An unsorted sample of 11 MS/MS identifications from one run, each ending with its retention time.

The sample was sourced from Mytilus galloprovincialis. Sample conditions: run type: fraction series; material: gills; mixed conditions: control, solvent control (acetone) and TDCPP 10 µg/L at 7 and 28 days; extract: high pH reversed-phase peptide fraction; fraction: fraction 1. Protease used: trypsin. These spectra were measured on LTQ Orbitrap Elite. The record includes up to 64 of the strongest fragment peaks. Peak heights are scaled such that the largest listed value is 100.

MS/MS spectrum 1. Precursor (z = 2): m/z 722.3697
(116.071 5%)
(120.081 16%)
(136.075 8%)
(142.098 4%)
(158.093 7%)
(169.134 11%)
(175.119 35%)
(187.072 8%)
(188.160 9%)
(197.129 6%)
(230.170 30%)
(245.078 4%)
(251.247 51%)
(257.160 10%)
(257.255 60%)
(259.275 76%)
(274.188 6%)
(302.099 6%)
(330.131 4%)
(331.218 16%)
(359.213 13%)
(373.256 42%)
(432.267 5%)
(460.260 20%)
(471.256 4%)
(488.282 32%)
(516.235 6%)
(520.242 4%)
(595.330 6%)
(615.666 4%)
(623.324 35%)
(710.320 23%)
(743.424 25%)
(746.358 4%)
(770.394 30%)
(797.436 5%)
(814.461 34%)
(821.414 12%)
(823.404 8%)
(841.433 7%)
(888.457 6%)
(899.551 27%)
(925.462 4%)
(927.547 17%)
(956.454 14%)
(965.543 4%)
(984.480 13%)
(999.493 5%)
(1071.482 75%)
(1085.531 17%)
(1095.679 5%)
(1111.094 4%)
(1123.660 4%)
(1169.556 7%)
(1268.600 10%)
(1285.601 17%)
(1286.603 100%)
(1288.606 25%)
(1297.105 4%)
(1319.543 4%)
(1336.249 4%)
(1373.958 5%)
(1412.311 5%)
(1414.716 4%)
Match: [TMT6plex]-ETYFADDVVR
ID confidence: 0.99
Runners-up: none close
Peak labels: 175.12: y1, 274.19: y2, 373.26: y3, 488.28: y4, 821.41: y7, 984.48: y8, 1085.53: y9, 359.21: b1, 460.26: b2, 623.32: b3, 770.39: b4, 841.43: b5, 956.45: b6, 1071.48: b7, 158.09: y1-NH3, 257.16: y2-NH3, 471.26: y4-NH3, 331.22: a1, 432.27: a2, 595.33: a3, 187.07: internal AD, 302.10: internal ADD, 330.13: internal DDV, 120.08: immonium F, 136.08: immonium Y, 230.17: intact tag
tR = 114.8 min

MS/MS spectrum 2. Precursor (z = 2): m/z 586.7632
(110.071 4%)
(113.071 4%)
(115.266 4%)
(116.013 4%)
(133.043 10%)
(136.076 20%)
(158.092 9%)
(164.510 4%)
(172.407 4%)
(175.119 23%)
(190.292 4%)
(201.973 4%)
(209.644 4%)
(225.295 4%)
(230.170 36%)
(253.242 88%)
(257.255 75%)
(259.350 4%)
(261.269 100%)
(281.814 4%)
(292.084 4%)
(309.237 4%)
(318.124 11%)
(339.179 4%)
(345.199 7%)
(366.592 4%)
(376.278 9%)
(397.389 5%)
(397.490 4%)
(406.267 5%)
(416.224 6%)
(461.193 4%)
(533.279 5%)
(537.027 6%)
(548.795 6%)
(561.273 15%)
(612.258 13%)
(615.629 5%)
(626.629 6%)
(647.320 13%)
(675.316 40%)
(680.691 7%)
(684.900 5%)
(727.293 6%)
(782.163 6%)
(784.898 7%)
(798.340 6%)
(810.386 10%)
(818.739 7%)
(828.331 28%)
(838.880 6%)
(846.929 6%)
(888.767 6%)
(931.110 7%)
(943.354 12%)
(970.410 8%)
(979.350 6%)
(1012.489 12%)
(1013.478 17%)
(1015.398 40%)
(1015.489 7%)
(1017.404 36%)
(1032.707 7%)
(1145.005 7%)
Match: [TMT6plex]-DSENYC[Carbamidomethyl]R
ID confidence: 0.85
Runners-up: none close
Peak labels: 175.12: y1, 612.26: y4, 828.33: y6, 345.20: b1, 561.27: b3, 675.32: b4, 158.09: y1-NH3, 318.12: y2-NH3, 533.28: a3, 647.32: a4, 133.04: immonium C(cam), 136.08: immonium Y, 230.17: intact tag
tR = 30.5 min

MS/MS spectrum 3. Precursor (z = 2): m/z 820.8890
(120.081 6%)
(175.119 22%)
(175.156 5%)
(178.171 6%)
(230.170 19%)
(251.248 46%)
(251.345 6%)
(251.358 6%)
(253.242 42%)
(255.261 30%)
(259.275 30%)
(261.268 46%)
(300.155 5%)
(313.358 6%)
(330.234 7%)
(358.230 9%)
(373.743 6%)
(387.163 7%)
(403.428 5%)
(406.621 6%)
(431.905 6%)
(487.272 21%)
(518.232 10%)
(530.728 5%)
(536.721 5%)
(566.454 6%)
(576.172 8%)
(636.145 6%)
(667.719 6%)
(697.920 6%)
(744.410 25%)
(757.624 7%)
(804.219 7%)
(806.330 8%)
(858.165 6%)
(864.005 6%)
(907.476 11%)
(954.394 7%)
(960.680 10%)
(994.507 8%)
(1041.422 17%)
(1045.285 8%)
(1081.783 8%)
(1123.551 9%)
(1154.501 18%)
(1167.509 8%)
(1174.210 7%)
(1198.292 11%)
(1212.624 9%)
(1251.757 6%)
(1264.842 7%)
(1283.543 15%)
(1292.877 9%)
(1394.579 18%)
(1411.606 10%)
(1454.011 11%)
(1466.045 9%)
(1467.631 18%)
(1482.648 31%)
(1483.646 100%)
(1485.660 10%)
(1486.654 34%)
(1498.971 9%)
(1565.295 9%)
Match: [TMT6plex]-QELSGYSENNDR
ID confidence: 0.99
Runners-up: none close
Peak labels: 175.12: y1, 518.23: y4, 954.39: y8, 1041.42: y9, 1154.50: y10, 1283.54: y11, 358.23: b1, 487.27: b2, 744.41: b5, 907.48: b6, 994.51: b7, 1123.55: b8, 387.16: y3-NH3, 330.23: a1, 230.17: intact tag
tR = 62.6 min

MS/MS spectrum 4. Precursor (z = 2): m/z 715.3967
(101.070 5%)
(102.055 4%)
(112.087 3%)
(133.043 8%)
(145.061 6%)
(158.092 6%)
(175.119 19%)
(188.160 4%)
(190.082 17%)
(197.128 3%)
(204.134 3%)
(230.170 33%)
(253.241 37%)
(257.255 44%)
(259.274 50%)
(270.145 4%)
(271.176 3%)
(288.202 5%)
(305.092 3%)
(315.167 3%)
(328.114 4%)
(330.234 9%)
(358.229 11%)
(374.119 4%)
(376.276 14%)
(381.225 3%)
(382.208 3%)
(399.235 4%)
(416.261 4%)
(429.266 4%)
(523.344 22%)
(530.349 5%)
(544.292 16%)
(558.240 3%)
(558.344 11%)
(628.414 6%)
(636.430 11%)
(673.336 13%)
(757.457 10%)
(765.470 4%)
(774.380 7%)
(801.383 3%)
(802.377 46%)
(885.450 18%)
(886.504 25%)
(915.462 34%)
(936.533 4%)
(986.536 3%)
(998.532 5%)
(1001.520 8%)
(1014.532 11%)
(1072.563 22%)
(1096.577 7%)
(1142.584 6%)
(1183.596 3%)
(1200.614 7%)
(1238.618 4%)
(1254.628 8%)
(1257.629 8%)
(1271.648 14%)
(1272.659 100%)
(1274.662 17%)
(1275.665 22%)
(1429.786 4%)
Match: [TMT6plex]-QADEELVQLR
ID confidence: 0.99
Runners-up: none close
Peak labels: 175.12: y1, 288.20: y2, 416.26: y3, 628.41: y5, 757.46: y6, 886.50: y7, 1001.52: y8, 1072.56: y9, 358.23: b1, 429.27: b2, 544.29: b3, 673.34: b4, 802.38: b5, 915.46: b6, 1014.53: b7, 1142.58: b8, 158.09: y1-NH3, 271.18: y2-NH3, 399.24: y3-NH3, 330.23: a1, 774.38: a5, 986.54: a7, 1429.79: precursor, 374.12: internal DEE, 101.07: immonium Q, 102.06: immonium E, 112.09: immonium R-NH3, 230.17: intact tag
tR = 104.1 min

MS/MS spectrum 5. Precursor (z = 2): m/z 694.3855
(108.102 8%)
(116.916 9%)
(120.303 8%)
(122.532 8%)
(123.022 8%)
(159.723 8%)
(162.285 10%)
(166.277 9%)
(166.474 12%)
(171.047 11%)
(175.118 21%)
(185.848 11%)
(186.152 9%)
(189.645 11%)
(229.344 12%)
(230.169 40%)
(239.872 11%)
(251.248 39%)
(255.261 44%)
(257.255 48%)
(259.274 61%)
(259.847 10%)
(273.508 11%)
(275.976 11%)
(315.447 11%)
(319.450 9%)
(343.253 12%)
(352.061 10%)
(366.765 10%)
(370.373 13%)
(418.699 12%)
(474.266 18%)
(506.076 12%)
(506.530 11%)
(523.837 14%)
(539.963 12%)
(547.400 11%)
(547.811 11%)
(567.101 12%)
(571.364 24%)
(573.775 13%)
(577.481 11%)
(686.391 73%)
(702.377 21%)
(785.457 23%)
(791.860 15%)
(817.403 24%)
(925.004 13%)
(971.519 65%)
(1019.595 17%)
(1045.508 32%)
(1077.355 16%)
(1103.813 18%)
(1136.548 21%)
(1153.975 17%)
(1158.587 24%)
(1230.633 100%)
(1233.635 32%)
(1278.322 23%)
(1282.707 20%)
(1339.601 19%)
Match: [TMT6plex]-LLDDVEGIER
ID confidence: 0.99
Runners-up: none close
Peak labels: 175.12: y1, 474.27: y4, 702.38: y6, 817.40: y7, 1045.51: y9, 343.25: b1, 571.36: b3, 686.39: b4, 785.46: b5, 971.52: b7, 230.17: intact tag
tR = 142.4 min

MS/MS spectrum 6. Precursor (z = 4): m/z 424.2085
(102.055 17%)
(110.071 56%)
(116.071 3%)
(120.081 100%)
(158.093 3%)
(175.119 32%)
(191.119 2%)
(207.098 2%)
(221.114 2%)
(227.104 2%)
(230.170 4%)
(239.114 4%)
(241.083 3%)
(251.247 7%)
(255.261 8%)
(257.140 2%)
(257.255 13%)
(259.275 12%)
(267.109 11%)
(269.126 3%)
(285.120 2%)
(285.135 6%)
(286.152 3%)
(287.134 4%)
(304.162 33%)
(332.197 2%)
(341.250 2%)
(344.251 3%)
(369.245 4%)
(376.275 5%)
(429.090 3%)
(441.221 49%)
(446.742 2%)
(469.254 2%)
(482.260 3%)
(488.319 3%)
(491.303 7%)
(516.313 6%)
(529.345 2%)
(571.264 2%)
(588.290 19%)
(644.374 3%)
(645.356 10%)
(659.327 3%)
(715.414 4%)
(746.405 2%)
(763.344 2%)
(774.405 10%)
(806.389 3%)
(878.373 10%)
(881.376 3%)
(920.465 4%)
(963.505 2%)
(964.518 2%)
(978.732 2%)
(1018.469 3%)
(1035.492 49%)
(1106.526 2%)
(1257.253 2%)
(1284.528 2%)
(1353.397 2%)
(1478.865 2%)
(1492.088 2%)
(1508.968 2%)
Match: [TMT6plex]-RFEEEDAFHER
ID confidence: 0.99
Runners-up: none close
Peak labels: 175.12: y1, 304.16: y2, 441.22: y3, 221.11: y3²⁺, 588.29: y4, 659.33: y5, 920.47: b5, 1035.49: b6, 1106.53: b7, 158.09: y1-NH3, 286.15: y2-H2O, 287.13: y2-NH3, 571.26: y4-NH3, 516.31: b2-NH3, 644.37: b3-H2O, 645.36: b3-NH3, 774.41: b4-NH3, 1018.47: b6-NH3, 239.11: internal HE-CO, 257.14: internal FH-CO, 267.11: internal HE, 285.14: internal FH, 102.06: immonium E, 110.07: immonium H, 120.08: immonium F, 230.17: intact tag
tR = 64.1 min

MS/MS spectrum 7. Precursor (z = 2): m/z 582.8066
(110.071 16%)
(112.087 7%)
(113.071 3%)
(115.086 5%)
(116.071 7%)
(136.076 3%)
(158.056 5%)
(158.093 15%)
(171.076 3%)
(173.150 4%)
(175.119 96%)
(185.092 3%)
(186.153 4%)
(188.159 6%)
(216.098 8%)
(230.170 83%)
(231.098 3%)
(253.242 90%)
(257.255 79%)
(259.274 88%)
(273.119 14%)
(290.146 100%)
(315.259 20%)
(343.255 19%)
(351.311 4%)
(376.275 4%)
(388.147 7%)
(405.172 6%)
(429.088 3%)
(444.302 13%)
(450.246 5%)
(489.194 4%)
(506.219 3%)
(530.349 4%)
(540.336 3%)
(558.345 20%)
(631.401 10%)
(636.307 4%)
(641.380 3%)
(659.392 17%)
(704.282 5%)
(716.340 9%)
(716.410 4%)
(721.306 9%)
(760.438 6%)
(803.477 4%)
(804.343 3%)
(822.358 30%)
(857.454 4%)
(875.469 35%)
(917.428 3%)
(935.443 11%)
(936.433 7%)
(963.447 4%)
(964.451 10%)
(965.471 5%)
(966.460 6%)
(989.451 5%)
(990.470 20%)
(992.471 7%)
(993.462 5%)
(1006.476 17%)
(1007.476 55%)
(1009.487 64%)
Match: [TMT6plex]-LTNTTDDR
ID confidence: 0.99
Runners-up: none close
Peak labels: 175.12: y1, 290.15: y2, 405.17: y3, 506.22: y4, 721.31: y6, 822.36: y7, 343.26: b1, 444.30: b2, 558.35: b3, 659.39: b4, 760.44: b5, 875.47: b6, 158.09: y1-NH3, 273.12: y2-NH3, 388.15: y3-NH3, 489.19: y4-NH3, 704.28: y6-NH3, 804.34: y7-H2O, 540.34: b3-H2O, 641.38: b4-H2O, 857.45: b6-H2O, 315.26: a1, 530.35: a3, 631.40: a4, 112.09: immonium R-NH3, 230.17: intact tag
tR = 44.1 min

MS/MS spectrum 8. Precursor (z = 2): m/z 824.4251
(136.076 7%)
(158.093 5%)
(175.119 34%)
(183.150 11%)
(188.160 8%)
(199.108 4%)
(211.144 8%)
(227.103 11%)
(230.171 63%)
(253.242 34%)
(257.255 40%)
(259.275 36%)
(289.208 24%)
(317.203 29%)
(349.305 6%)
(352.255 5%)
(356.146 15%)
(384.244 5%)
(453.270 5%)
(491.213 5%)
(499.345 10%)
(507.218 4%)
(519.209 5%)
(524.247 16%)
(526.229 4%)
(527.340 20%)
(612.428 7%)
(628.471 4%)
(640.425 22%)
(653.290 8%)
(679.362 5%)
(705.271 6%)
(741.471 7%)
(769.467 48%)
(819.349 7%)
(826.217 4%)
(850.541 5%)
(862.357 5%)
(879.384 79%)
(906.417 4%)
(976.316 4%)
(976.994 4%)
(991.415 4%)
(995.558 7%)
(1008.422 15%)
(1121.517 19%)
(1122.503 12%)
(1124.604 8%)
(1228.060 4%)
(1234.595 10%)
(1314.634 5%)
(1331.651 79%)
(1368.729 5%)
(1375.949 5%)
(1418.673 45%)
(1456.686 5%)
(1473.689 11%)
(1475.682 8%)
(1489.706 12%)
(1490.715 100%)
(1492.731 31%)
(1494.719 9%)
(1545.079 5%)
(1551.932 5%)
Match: [TMT6plex]-SPILEPEEYADR
ID confidence: 0.99
Runners-up: none close
Peak labels: 175.12: y1, 524.25: y4, 653.29: y5, 879.38: y7, 1008.42: y8, 1121.52: y9, 1234.60: y10, 1331.65: y11, 317.20: b1, 527.34: b3, 640.43: b4, 769.47: b5, 995.56: b7, 1124.60: b8, 158.09: y1-NH3, 507.22: y4-NH3, 862.36: y7-NH3, 1314.63: y11-NH3, 289.21: a1, 499.35: a3, 612.43: a4, 741.47: a5, 183.15: internal PI-CO, 199.11: internal EP-CO, 211.14: internal PI, 227.10: internal EP, 356.15: internal EPE, 453.27: internal PILE, 519.21: internal PEEY, 679.36: internal PILEPE, 705.27: internal PEEYAD, 136.08: immonium Y, 230.17: intact tag
tR = 119.1 min

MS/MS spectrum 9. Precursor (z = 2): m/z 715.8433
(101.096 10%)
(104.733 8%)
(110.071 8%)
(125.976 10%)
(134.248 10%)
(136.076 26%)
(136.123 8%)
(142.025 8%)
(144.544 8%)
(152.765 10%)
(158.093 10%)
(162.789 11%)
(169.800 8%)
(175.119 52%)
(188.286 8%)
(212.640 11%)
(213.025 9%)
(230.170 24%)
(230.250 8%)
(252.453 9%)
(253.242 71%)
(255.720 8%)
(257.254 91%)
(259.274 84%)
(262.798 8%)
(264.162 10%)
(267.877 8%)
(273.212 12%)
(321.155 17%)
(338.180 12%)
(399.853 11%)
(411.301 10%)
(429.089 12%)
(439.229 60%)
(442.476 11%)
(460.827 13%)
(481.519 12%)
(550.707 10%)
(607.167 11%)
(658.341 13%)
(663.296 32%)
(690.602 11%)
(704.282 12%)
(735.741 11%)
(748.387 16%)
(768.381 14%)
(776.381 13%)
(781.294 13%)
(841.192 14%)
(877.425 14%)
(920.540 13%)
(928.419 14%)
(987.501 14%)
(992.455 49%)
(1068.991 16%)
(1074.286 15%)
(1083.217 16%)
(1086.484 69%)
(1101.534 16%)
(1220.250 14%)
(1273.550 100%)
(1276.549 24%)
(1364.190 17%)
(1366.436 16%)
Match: [TMT6plex]-DGTC[Carbamidomethyl]ITDTYR
ID confidence: 0.99
Runners-up: none close
Peak labels: 175.12: y1, 338.18: y2, 439.23: y3, 768.38: y6, 928.42: y7, 1086.48: y9, 663.30: b4, 776.38: b5, 877.43: b6, 992.46: b7, 158.09: y1-NH3, 321.16: y2-NH3, 748.39: a5, 136.08: immonium Y, 230.17: intact tag
tR = 76.8 min

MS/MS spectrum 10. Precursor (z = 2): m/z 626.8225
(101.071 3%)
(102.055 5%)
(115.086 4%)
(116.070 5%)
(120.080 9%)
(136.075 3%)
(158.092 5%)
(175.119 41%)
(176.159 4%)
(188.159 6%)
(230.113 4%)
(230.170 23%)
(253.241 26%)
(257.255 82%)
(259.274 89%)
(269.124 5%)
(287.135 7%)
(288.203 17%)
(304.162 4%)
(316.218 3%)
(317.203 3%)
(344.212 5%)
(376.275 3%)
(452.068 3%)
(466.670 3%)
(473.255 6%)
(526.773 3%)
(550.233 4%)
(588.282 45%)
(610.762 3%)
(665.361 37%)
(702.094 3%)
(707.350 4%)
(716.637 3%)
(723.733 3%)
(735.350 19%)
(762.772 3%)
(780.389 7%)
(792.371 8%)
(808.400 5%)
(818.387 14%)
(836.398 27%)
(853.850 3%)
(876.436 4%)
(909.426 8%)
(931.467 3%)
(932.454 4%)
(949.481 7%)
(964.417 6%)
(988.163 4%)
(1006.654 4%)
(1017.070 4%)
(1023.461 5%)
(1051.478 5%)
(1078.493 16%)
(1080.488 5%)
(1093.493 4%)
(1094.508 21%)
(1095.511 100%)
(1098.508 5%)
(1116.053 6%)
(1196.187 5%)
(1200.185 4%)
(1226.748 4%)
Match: [TMT6plex]-NEDFTIER
ID confidence: 0.99
Runners-up: none close
Peak labels: 175.12: y1, 304.16: y2, 665.36: y5, 780.39: y6, 909.43: y7, 344.21: b1, 473.26: b2, 588.28: b3, 735.35: b4, 836.40: b5, 949.48: b6, 158.09: y1-NH3, 287.14: y2-NH3, 818.39: b5-H2O, 931.47: b6-H2O, 932.45: b6-NH3, 316.22: a1, 808.40: a5, 102.06: immonium E, 120.08: immonium F, 230.17: intact tag
tR = 86.0 min

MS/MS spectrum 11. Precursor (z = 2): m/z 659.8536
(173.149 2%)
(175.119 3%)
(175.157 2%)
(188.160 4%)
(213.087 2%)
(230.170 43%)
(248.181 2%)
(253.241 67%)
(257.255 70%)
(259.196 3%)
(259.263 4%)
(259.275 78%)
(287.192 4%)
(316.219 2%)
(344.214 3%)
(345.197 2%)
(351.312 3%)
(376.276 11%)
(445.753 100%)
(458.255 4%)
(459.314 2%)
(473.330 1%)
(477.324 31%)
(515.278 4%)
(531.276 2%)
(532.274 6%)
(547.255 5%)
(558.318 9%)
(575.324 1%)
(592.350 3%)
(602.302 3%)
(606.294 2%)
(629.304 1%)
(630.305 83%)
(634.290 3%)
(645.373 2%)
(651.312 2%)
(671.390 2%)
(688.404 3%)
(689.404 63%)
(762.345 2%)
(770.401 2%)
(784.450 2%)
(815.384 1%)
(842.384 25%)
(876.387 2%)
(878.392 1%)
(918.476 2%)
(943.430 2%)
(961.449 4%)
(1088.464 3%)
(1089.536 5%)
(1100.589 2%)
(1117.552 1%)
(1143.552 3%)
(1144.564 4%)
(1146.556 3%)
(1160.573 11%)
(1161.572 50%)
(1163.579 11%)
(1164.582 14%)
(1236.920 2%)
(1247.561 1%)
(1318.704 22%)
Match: [TMT6plex]-GGGGGDPDTK[TMT6plex]
ID confidence: 0.99
Runners-up: none close
Peak labels: 376.28: y1, 477.32: y2, 592.35: y3, 689.40: y4, 918.48: y7, 287.19: b1, 344.21: b2, 458.26: b4, 515.28: b5, 630.31: b6, 842.38: b8, 943.43: b9, 459.31: y2-H2O, 575.32: y3-NH3, 671.39: y4-H2O, 259.20: a1, 316.22: a2, 1318.70: precursor, 230.17: intact tag
tR = 35.8 min